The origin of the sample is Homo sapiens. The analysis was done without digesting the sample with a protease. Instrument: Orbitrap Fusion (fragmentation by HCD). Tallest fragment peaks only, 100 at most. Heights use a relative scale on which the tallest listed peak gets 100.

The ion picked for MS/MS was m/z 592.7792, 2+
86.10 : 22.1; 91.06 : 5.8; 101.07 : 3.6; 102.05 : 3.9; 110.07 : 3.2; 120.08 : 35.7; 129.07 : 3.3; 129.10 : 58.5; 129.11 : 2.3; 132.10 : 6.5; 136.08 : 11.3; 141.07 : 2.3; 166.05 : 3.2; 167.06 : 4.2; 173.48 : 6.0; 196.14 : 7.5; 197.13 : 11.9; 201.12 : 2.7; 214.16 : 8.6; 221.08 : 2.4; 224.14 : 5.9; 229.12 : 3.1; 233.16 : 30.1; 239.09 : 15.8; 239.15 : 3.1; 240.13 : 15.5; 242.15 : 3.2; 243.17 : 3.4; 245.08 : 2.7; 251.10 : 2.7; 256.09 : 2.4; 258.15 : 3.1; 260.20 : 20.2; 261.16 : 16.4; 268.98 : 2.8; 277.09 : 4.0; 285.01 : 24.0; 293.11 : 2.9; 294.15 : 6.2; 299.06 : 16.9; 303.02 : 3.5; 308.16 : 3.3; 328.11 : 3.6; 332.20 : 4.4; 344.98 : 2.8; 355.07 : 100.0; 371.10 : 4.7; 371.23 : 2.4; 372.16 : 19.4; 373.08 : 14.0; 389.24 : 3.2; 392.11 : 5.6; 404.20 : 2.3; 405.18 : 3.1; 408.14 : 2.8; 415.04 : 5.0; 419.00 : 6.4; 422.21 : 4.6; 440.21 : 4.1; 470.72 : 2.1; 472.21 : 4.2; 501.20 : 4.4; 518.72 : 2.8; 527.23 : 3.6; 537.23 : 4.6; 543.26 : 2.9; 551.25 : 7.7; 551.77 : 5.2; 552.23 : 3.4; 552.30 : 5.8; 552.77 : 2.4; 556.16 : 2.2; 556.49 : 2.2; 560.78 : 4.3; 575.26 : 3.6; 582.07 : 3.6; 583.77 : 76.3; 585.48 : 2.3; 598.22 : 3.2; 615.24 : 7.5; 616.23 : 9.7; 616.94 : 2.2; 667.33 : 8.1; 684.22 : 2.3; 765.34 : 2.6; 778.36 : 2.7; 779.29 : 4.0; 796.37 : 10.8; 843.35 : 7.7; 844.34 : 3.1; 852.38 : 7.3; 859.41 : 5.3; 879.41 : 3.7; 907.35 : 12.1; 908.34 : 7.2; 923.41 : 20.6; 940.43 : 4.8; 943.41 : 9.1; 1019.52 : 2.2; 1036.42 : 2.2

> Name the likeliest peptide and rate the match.
1. QLM(ox)EDYEKL	near certain

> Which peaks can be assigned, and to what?
y1 at 132.10, y2 at 260.20, y3 at 389.24, y4 at 552.30, y5 at 667.33, y6 at 796.37, y7 at 943.41, y7(2+) at 472.21, b2 at 242.15, b8(2+) at 527.23, y2-NH3 at 243.17, y3-H2O at 371.23, y6-H2O at 778.36, y7-CH4SO at 879.41, y7-CH4SO(2+) at 440.21, b2-H2O at 224.14, b3-NH3 at 372.16, b4-NH3 at 501.20, b5-H2O at 615.24, b5-NH3 at 616.23, b6-NH3 at 779.29, b7-H2O at 907.35, b7-NH3 at 908.34, b8-NH3 at 1036.42, b8-NH3(2+) at 518.72, a1 at 101.07, a2 at 214.16, precursor-CH4SO(2+) at 560.78, precursor-H2O(2+) at 583.77, internal M(ox)ED at 392.11, internal EDY at 408.14, imm(L/I) at 86.10, imm(E) at 102.05, imm(Y) at 136.08
Probable second peptide in the scan: FLASDLDQKM(ox) (2+), giving y1 at 166.05, b2 at 261.16, y2 at 294.15, b3 at 332.20, y3 at 422.21, y4 at 537.23, y6 at 765.34, y7 at 852.38, y8 at 923.41